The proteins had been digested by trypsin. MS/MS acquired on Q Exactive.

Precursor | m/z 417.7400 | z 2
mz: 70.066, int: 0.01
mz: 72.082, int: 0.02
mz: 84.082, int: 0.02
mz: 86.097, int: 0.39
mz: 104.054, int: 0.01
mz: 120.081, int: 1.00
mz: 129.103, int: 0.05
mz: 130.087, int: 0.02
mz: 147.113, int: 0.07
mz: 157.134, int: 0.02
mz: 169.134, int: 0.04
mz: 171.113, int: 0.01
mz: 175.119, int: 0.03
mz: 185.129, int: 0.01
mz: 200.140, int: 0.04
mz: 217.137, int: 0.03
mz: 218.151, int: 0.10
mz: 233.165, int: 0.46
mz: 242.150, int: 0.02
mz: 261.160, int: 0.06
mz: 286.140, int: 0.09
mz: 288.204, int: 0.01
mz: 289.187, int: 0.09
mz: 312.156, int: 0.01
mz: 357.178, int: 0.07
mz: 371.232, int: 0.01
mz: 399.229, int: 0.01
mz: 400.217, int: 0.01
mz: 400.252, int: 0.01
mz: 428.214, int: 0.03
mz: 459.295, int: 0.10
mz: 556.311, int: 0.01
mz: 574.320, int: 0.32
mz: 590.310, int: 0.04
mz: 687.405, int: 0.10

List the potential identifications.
{"FLDGLAAK": "99%"}

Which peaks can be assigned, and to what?
147.113 → y1
218.151 → y2
289.187 → y3
459.295 → y5
574.320 → y6
687.405 → y7
261.160 → b2
129.103 → y1-H2O
130.087 → y1-NH3
200.140 → y2-H2O
556.311 → y6-H2O
233.165 → a2
157.134 → internal-LA-CO
171.113 → internal-GL
185.129 → internal-LA
242.150 → internal-GLA
286.140 → internal-LDG
357.178 → internal-DGLA
399.229 → internal-LDGL
84.082 → immonium K-NH3
86.097 → immonium L/I
120.081 → immonium F

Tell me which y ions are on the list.
y1, y2, y3, y5, y6 and y7.